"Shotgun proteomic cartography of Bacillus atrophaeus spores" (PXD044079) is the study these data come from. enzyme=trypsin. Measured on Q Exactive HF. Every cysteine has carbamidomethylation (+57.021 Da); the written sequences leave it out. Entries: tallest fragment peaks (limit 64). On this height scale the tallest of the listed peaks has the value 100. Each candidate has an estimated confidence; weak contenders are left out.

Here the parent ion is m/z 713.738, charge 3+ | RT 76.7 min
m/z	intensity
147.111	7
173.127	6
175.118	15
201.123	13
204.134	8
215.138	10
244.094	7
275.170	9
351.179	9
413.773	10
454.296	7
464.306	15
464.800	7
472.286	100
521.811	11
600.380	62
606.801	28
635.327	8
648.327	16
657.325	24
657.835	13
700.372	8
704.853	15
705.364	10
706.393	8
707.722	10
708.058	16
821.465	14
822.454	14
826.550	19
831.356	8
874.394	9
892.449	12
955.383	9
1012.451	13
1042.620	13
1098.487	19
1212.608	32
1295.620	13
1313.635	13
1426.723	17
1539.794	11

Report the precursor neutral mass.
2138.192 Da, where the mass equals 3 times (m/z − 1.00728).

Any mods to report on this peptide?
None to report.

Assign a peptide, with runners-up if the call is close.
YKRPYLFEDTIIKPISR
Assignment confidence: confident

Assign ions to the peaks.
173.127 is int. IS-CO, 175.118 is y1, 201.123 is int. IS, 215.138 is int. TI, 413.773 is y7^2, 464.306 is y8^2, 472.286 is y4, 521.811 is y9^2, 600.380 is y5, 606.801 is b9^2, 648.327 is b10-H2O^2, 657.325 is b10^2, 704.853 is b11-H2O^2, 705.364 is b11-NH3^2, 707.722 is precursor-H2O^3, 708.058 is precursor-NH3^3, 821.465 is b6, 826.550 is y7, 1042.620 is y9, 1212.608 is b9, 1295.620 is b10-H2O, 1313.635 is b10, 1426.723 is b11, 1539.794 is b12